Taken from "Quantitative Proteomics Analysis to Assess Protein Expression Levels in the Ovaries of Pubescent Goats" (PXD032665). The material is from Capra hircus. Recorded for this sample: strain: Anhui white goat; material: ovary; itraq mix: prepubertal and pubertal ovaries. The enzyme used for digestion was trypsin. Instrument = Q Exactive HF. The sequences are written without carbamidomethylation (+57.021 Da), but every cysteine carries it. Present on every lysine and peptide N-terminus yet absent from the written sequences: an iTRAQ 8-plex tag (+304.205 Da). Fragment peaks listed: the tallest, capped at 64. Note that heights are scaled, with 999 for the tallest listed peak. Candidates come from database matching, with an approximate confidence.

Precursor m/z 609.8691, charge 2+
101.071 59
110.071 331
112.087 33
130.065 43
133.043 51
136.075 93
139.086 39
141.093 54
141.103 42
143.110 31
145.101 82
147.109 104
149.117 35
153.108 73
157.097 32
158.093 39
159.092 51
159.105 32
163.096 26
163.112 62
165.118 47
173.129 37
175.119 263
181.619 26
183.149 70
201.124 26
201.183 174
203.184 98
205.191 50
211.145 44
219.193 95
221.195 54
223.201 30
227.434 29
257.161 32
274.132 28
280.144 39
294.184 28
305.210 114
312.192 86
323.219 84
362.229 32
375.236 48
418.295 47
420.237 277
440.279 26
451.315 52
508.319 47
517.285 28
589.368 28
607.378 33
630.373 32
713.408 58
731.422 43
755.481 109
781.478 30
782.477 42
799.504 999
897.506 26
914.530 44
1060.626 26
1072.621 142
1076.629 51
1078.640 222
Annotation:
ion	m/z
y(1)	175.119
y(3)	375.236
y(5)	589.368
y(7)	799.504
b(1)	420.237
b(2)	517.285
b(3)	630.373
b(4)	731.422
y(1)-NH3	158.093
y(2)-NH3	257.161
y(7)-H2O	781.478
y(7)-NH3	782.477
b(4)-H2O	713.408
int(PLT)	312.192
imm(R-NH3)	112.087
tag ion	305.210
Putative peptide: DPLTITVR
Posterior probability: 99%
Not ruled out: none close
Modified residues: only the fixed ones
Calculated mass: 1217.7286 Da
Mass error: -4.1 ppm
Bonds covered: 6 of 7
Observed mass: 1217.724 Da
Residues whose order the peaks leave open: T6-V7